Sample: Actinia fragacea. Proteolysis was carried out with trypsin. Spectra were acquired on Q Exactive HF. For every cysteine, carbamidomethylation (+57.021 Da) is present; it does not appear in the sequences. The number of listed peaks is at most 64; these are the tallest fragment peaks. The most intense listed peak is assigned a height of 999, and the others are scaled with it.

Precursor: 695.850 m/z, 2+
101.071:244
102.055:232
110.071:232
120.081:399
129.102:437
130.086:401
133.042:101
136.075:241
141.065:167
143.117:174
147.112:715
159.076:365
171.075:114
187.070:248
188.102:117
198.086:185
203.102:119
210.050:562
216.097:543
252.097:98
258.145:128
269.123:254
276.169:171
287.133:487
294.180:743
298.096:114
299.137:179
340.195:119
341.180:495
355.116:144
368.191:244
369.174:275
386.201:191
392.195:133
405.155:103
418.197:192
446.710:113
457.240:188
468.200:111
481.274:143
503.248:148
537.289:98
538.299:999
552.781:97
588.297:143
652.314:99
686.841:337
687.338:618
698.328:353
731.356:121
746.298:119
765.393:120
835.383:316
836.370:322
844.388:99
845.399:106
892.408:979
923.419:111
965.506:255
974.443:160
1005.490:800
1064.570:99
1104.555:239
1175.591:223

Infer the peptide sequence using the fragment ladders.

Precursor m/z = 695.850, charge = 2+, neutral mass = 1389.685 Da.

With water plus a proton (19.018) as the starting point, the y ladder from the C-terminus reads:
y1 147.112: +128.094 = K
y2 294.180: +147.068 = F
y4 538.299: +244.119 = a gap that may be F + P, or L/I + M (this step gives no order)
y5 698.328: +160.029 = C(+57.02)
y6 835.383: +137.055 = H
y7 892.408: +57.025 = G
y8 1005.490: +113.082 = L/I
y9 1104.555: +99.065 = V
y10 1175.591: +71.036 = A
Last y ion to whole peptide (MH+): 215.10 = a gap that may be N + T, or Q + S (this step gives no order)

Series: b; read from: N-terminus; start: a proton (1.007):
b2 216.097: +215.090 = a gap that may be N + T, or Q + S (this step gives no order)
b3 287.133: +71.036 = A
b4 386.201: +99.068 = V

Partial sequence: [215.090]AVLGHC[244.119]FK. L stands for leucine or isoleucine, which have the same mass.

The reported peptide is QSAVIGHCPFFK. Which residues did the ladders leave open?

215.090 Da is QS, whose residues add up to 215.091.
244.119 Da is PF, whose residues add up to 244.121.
Peptide mass: 1389.686 Da (calculated).

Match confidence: almost certain, 99%
Peak annotations:
538.299,y4+
892.408,y7+
1005.490,y8+
294.180,y2+
147.112,y1+
687.338,precursor-NH3++
216.097,b2+
287.133,b3+
129.102,y1-H2O+
130.086,y1-NH3+
120.081,Imm-F
159.076,SA internal
698.328,y5+
686.841,precursor-H2O++
836.370,b8-NH3+
835.383,y6+
369.174,b4-NH3+
269.123,b3-H2O+
101.071,a1+
368.191,b4-H2O+
1104.555,y9+
110.071,Imm-H
1175.591,y10+
418.197,y6++
386.201,b4+
198.086,b2-H2O+
276.169,y2-H2O+
141.065,SA-H2O internal
503.248,y8++
355.116,GHC internal
481.274,b5-H2O+
588.297,y10++
392.195,PFF internal
258.145,SAV internal
188.102,a2+
298.096,HC internal
446.710,y7++
468.200,IGHC internal
405.155,CPF internal
133.042,Imm-C(cam)
552.781,y9++